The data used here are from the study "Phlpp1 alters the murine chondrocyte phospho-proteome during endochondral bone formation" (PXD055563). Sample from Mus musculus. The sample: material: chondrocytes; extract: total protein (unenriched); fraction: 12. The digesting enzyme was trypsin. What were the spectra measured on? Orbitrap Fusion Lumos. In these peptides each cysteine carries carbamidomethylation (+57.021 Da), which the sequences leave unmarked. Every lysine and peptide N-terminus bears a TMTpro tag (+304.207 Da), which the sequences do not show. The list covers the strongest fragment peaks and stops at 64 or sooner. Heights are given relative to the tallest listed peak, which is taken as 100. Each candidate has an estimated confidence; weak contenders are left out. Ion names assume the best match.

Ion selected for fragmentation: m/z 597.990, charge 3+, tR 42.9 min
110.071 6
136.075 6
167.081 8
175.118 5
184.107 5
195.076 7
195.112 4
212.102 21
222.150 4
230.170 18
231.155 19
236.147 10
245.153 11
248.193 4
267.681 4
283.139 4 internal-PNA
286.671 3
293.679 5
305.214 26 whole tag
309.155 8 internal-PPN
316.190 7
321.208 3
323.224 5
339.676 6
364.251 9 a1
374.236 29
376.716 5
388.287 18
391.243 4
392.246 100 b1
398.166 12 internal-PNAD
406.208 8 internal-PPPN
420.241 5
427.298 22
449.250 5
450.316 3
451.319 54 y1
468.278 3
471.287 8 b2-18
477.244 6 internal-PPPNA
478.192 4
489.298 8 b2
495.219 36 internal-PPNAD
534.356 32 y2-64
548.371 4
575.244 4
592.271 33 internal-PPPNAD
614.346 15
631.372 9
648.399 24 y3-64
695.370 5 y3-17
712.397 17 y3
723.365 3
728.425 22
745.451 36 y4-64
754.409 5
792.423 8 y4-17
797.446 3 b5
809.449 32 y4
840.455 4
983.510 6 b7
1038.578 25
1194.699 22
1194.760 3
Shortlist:
1. SPPPNADPNM[+15.9949]K 99%
Modified residues: oxidation on M10 | Chemical formula: C65[13C]14H128N16[15N]4O24S | Monoisotopic mass: 1790.9482 Da | Cleavages seen: 6 of 10 | Observed mass: 1790.948 Da | Order not shown by the fragments: P3-N5, A6-D7, N9-M10